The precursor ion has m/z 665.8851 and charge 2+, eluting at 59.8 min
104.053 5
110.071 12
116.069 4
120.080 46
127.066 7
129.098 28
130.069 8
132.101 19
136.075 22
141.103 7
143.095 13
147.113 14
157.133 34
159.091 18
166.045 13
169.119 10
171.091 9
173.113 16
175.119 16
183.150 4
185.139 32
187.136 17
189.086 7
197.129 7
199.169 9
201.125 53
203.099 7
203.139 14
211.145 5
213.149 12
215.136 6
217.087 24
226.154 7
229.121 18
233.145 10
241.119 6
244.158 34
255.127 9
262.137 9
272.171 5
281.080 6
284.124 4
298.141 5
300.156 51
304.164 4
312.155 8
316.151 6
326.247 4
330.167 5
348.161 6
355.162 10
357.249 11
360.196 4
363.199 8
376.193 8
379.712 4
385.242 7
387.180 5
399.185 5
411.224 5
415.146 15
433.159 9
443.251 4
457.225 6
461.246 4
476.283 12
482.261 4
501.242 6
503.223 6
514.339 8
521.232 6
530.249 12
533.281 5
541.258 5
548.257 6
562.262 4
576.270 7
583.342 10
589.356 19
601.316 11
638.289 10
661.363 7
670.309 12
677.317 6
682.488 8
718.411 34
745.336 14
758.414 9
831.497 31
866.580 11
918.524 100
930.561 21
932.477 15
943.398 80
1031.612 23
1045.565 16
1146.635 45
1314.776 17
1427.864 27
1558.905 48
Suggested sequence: ALDISLELITSR
Est. probability: 99%
Formula: C58H103N15O20 | Precursor error: +4.0 ppm | Cleavages seen: 8 of 11 | Order not shown by the fragments: A1-L2, E7-L8, T10-S11
Interpreted peaks: 918.52 (y8) | 300.16 (b3) | 1146.64 (y10) | 718.41 (y6) | 157.13 (a2) | 831.50 (y7) | 1031.61 (y9) | 175.12 (y1) | 476.28 (y4) | 363.20 (y3) | 312.16 (SLE-H2O internal) | 316.15 (DIS internal) | 330.17 (SLE internal) | 298.14 (DIS-H2O internal) | 482.26 (b5-H2O) | 443.25 (ISLE internal)

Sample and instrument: For digestion, trypsin was used.